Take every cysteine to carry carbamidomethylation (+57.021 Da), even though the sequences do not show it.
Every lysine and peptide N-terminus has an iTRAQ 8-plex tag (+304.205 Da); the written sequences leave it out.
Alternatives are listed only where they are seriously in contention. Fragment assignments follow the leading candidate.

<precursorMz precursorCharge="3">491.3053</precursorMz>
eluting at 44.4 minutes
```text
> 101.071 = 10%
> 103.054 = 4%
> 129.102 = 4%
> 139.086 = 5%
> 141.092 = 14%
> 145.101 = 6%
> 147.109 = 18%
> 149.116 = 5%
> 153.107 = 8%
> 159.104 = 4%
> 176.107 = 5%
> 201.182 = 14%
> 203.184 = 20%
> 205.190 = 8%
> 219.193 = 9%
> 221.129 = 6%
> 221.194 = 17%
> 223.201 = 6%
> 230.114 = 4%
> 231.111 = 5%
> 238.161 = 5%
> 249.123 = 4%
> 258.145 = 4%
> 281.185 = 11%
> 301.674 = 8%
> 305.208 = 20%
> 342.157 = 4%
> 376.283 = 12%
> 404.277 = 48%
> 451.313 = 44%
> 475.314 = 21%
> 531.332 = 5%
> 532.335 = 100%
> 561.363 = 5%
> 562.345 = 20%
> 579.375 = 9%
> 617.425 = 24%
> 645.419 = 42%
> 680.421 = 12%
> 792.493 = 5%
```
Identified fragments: 101.071 -> immonium Q; 231.111 -> FT-H2O internal; 249.123 -> FT internal; 305.208 -> intact tag; 376.283 -> a1; 404.277 -> b1; 451.313 -> y1; 475.314 -> b2; 532.335 -> b3; 561.363 -> y2-H2O; 562.345 -> y2-NH3; 579.375 -> y2; 617.425 -> a4; 645.419 -> b4; 680.421 -> y3; 792.493 -> b5
Assignment: VAGLFTQK
Conf.: 0.99
Runners-up: none
Precursor mass error: -5.4 ppm | Explained intensity: 66% | Bond coverage: 7 of 7

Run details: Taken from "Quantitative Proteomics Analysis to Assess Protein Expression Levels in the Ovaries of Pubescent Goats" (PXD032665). Organism(s): Capra hircus. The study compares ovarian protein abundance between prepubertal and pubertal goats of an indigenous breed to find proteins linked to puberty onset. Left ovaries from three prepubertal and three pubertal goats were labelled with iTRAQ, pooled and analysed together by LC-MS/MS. Sample details: strain: Anhui white goat; material: ovary; itraq mix: prepubertal and pubertal ovaries. The proteins underwent trypsin digestion. The spectra were recorded on Q Exactive HF.